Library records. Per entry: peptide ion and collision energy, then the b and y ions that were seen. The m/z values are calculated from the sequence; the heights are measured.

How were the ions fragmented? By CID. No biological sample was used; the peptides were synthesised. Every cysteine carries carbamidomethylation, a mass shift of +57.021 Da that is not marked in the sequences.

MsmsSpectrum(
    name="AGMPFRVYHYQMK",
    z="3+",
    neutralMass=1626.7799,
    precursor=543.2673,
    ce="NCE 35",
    mz_values=[260.106, 353.671, 530.263, 562.787, 569.275, 611.795, 636.321, 675.824, 684.848, 706.334, 741.344, 750.368, 759.397, 778.879, 922.460],
    intensity_values=[2, 2, 4, 1, 4, 1, 3, 9, 100, 4, 6, 10, 1, 15, 1],
    label=["b3", "y5²⁺", "b9²⁺", "y8²⁺", "y4", "b10²⁺", "y9²⁺", "b11²⁺", "y10²⁺", "y5", "b12²⁺", "y11²⁺", "b7", "y12²⁺", "b8"]
)

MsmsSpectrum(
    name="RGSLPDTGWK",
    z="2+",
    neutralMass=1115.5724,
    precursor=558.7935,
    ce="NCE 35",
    mz_values=[333.192, 390.214, 414.246, 480.743, 485.741, 491.261, 626.326, 703.341, 727.373, 784.395, 960.479, 970.474],
    intensity_values=[6, 3, 8, 1, 4, 90, 100, 6, 5, 25, 3, 21],
    label=["y2", "y3", "b4", "y9²⁺", "b9²⁺", "y4", "b6", "y6", "b7", "b8", "y9", "b9"]
)

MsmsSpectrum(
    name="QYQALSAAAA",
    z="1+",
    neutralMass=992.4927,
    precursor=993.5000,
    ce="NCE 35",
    mz_values=[491.225, 503.282, 574.320, 604.309, 691.341, 702.378, 762.378, 833.415, 904.452],
    intensity_values=[1, 2, 4, 7, 5, 14, 15, 56, 100],
    label=["b4", "y6", "y7", "b5", "b6", "y8", "b7", "b8", "b9"]
)